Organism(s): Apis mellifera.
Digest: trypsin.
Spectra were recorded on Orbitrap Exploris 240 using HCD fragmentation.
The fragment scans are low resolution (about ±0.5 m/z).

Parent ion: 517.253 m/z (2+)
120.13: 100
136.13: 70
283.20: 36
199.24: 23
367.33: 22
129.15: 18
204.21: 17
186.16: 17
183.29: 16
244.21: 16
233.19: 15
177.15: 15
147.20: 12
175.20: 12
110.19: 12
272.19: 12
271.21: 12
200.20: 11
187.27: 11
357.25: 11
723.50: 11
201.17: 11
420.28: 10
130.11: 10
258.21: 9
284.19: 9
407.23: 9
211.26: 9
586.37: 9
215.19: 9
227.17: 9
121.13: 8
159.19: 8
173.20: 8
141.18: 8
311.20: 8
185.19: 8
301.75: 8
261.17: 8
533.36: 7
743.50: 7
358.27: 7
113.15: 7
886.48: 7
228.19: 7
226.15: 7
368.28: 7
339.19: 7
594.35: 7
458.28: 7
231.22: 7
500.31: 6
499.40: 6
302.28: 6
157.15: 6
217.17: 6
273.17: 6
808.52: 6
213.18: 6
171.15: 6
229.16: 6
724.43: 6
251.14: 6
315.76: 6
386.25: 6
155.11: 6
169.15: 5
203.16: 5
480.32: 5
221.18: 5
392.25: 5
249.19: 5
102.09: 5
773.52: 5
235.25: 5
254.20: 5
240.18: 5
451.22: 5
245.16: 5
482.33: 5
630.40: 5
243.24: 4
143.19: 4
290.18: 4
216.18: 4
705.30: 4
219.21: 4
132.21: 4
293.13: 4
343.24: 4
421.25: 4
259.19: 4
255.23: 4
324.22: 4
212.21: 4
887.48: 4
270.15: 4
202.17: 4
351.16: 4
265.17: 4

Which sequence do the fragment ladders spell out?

In neutral form, the 2+ precursor at m/z 517.253 has a mass of 1032.491 Da.

Stepping through the y ions from the C-terminus, beginning from water plus a proton (19.018):
y1 147.20: +128.18 = K/Q
y2 204.21: +57.01 = G
y3 367.33: +163.12 = Y
y4 480.32: +112.99 = L/I
y5 594.35: +114.03 = N
y6 723.50: +129.15 = E
y7 886.48: +162.98 = Y
From the final y ion to the whole peptide (MH+): 147.02 = F

The matching sequence is FYENLYGK, which has a calculated mass of 1032.492 Da. The mass differences alone cannot distinguish L from I or K from Q.

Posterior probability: 0.99
Peak identities: 147.20 y(1) | 204.21 y(2) | 367.33 y(3) | 480.32 y(4) | 594.35 y(5) | 723.50 y(6) | 886.48 y(7) | 311.20 b(2) | 129.15 y(1)-H2O | 186.16 y(2)-H2O | 293.13 b(2)-H2O | 283.20 a(2) | 136.13 imm Y | 368.28 y(3) 13C | 724.43 y(6) 13C